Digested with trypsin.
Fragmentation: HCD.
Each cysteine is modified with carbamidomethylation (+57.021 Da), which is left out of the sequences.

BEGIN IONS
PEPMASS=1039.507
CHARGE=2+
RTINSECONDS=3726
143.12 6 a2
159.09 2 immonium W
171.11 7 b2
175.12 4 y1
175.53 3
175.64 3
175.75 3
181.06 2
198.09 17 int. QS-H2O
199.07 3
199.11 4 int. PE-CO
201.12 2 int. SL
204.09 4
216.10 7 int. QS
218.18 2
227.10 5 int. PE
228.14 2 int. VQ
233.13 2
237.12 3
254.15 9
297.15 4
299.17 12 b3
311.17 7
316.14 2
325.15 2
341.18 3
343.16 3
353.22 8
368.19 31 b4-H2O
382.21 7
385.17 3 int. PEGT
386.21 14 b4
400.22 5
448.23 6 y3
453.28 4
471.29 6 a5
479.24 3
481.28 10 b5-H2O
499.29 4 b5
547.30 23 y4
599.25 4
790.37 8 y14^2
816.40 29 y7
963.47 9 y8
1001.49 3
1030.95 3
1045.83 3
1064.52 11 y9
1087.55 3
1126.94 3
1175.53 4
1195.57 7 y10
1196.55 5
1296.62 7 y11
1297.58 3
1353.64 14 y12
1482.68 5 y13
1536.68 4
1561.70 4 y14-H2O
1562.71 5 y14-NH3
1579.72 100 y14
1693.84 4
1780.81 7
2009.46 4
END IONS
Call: AVQSLPEGTMTFPGDVSWR
Probability correct: 99%
PTMs: none
Intensity explained: 73%
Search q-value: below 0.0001
Order not fixed by the main ion series: A1-V2, P13-D15, S17-W18